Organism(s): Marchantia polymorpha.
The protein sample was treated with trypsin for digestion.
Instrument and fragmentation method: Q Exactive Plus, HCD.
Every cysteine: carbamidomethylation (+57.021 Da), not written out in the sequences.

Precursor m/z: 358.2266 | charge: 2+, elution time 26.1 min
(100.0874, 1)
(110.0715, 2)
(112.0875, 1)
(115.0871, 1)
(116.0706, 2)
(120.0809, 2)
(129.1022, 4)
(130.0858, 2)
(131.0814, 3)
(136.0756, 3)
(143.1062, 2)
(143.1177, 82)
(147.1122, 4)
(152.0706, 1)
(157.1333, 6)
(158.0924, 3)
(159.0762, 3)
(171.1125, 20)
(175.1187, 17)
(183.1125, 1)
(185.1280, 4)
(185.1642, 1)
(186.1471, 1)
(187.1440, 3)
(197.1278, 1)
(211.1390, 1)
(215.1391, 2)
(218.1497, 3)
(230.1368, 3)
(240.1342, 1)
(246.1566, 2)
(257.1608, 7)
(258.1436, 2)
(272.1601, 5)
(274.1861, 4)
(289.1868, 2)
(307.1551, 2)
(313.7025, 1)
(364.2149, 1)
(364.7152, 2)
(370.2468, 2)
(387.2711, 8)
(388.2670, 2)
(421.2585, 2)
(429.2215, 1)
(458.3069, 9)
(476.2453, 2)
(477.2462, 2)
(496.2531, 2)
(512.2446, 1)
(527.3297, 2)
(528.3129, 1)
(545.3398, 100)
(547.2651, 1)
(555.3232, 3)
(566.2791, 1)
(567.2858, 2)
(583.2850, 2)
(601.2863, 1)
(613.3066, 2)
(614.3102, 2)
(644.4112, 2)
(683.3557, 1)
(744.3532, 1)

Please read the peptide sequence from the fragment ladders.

The precursor m/z of 358.2266 at charge 2+ translates to a neutral mass of 714.439 Da.

Reading from the C-terminal end, the y series starts at water plus a proton (19.018):
y1 175.1187: +156.1009 = R
y2 274.1861: +99.0674 = V
y3 387.2711: +113.0850 = L/I
y4 458.3069: +71.0358 = A
y5 545.3398: +87.0329 = S
y6 644.4112: +99.0714 = V
Intact peptide (MH+) less the final y ion: 71.03 = A

b ions in order from the N-terminus, measured from a proton (1.007):
b2 171.1125: +170.1052 = perhaps A + V, or G + L/I (order unknown)
b3 258.1436: +87.0311 = S

This spectrum was matched to AVSAIVR, which has a computed mass of 714.439 Da. The mass differences alone cannot distinguish L from I.

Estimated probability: 99%
Matched peaks:
m/z 112.0875: imm. R-NH3
m/z 131.0814: int(SA-CO)
m/z 143.1177: a2
m/z 157.1333: int(AI-CO)
m/z 158.0924: y1-NH3
m/z 159.0762: int(SA)
m/z 171.1125: b2
m/z 175.1187: y1
m/z 185.1280: int(AI)
m/z 240.1342: b3-H2O
m/z 257.1608: y2-NH3
m/z 258.1436: b3
m/z 272.1601: int(SAI)
m/z 274.1861: y2
m/z 313.7025: y6-H2O 2+
m/z 370.2468: y3-NH3
m/z 387.2711: y3
m/z 458.3069: y4
m/z 527.3297: y5-H2O
m/z 528.3129: y5-NH3
m/z 545.3398: y5
m/z 644.4112: y6